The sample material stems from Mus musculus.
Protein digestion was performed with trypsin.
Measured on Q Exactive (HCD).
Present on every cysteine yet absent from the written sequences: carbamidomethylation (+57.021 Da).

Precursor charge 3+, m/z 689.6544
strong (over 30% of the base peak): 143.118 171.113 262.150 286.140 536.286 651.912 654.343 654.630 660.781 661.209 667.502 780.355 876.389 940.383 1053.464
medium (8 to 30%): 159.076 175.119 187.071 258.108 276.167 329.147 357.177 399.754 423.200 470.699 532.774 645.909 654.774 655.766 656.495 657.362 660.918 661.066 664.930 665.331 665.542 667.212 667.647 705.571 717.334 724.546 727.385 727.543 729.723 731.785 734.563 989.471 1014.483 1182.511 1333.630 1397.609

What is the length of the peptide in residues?
17 amino acid residues.

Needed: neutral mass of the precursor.
2065.941 Da, i.e. (m/z − 1.00728) × 3.

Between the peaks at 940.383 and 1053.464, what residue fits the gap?
Measured gap 113.081 versus residue mass 113.084: a match to leucine or isoleucine (L/I).

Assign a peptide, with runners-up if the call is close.
VADAAK(+114.04)NTEICDELM(+15.99)TR, probability 99%

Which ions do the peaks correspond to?
175.12 = y1, 276.17 = y2, 423.20 = y3, 536.29 = y4, 665.33 = y5, 780.36 = y6, 940.38 = y7, 470.70 = y7(2+), 1053.46 = y8, 1182.51 = y9, 1397.61 = y11, 171.11 = b2, 286.14 = b3, 357.18 = b4, 1014.48 = b9, 876.39 = y7-CH4SO, 989.47 = y8-CH4SO, 143.12 = a2, 159.08 = AD-CO internal, 187.07 = AD internal, 258.11 = ADA internal, 329.15 = ADAA internal

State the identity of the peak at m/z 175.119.
The peak at m/z 175.119 belongs to y1, i.e. the last residue (R), charge 1+.

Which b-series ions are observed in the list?
b2, b3, b4 and b9.